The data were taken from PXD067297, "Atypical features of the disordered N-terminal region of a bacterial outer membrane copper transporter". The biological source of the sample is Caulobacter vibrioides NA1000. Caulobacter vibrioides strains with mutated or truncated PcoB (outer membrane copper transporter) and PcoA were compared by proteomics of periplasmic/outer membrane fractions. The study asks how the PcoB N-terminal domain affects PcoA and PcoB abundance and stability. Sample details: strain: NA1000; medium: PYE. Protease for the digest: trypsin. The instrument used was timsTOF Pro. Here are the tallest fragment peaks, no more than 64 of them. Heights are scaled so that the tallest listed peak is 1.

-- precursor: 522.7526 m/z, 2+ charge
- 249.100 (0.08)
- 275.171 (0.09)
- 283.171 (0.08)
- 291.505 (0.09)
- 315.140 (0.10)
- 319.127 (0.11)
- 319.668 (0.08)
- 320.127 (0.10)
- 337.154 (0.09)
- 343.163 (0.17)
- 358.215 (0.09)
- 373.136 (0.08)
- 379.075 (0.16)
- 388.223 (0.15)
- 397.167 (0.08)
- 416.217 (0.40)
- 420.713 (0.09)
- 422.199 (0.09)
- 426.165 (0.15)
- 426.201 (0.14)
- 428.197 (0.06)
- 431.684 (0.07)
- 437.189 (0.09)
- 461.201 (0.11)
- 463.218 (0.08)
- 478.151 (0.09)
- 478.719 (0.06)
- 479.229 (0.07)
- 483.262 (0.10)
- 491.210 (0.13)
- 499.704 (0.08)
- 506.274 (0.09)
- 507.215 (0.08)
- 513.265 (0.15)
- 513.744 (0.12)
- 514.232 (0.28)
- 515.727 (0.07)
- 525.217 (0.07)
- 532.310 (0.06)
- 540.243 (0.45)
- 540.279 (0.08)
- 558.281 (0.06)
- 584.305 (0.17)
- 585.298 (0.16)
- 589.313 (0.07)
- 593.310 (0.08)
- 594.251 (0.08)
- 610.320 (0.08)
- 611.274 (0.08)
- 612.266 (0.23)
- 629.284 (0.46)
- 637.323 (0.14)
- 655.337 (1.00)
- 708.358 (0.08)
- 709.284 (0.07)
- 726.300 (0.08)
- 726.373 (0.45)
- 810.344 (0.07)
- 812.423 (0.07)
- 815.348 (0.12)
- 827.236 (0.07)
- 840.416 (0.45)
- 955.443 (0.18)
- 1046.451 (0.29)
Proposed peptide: TKGEPAAANDA, probability 0.99
Mods: none
Molecular formula: C42H69N13O18
Calculated monoisotopic mass: 1043.4884 Da
Mass error: +2.2 ppm
Intensity explained: 52%
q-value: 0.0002
Protein match: Sec translocon accessory complex subunit YajC (CCNA_02071, A0A0H3CB17)
Protein positions: 91-101
Precursor neutral mass: 1043.491 Da
Specificity: one end was not made by the enzyme
Peaks accounted for:
  655.337 b7
  629.284 y7
  726.373 b8
  840.416 b9
  416.217 b4
  514.232 precursor-NH3²⁺
  612.266 y7-NH3
  955.443 b10
  584.305 b6
  513.265 b5
  637.323 b7-H2O
  815.348 y9
  513.744 precursor-H2O²⁺
  319.127 y3
  461.201 y5
  420.713 b9²⁺
  708.358 b8-H2O
  373.136 y4-NH3
  463.218 y10-H2O²⁺
  611.274 y7-H2O
  812.423 a9